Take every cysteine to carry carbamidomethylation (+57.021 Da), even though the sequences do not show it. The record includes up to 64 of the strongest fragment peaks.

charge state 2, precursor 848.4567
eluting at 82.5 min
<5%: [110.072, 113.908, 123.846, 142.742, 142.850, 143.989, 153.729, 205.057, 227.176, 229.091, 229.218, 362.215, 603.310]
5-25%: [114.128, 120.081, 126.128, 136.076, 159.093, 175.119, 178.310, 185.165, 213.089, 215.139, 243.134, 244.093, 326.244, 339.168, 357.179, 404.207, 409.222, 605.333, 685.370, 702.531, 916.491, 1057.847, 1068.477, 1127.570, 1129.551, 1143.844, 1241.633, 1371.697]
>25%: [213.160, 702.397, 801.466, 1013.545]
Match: VLLENNPDVPPVFSR (0.99)
Calculated mass: 1694.8992 Da; Precursor mass error: -0.2 ppm; Observed mass: 1694.899 Da; Order not shown by the fragments: V1-L2, P10-V12, F13-S14
What each peak is: [(175.119, "y1+"), (409.222, "y3+"), (702.397, "y6+"), (801.466, "y7+"), (916.491, "y8+"), (1013.545, "y9+"), (1241.633, "y11+"), (213.160, "b2+"), (326.244, "b3+"), (685.370, "y6-NH3+"), (185.165, "a2+"), (213.089, "internal PD"), (215.139, "internal LE-CO"), (227.176, "internal LL"), (243.134, "internal LE"), (244.093, "internal EN"), (339.168, "internal LEN-H2O"), (357.179, "internal LEN"), (605.333, "internal PDVPPV"), (120.081, "F immonium")]

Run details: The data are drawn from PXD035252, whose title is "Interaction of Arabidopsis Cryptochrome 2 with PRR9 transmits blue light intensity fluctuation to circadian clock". The biological material was derived from Arabidopsis thaliana. Sample details: genotype: PRR9:PRR9-GFP transgenic; material: seedlings; treatment: blue light 40 µmol m-2 s-1; time: 5 h blue light from ZT0 (ZT5); medium: MS medium with 3% sucrose; extract: GFP-Trap immunoprecipitation of PRR9-GFP, on-bead trypsin digest. The digesting enzyme was trypsin. Acquisition details: instrument Orbitrap Fusion Lumos, fragmentation HCD.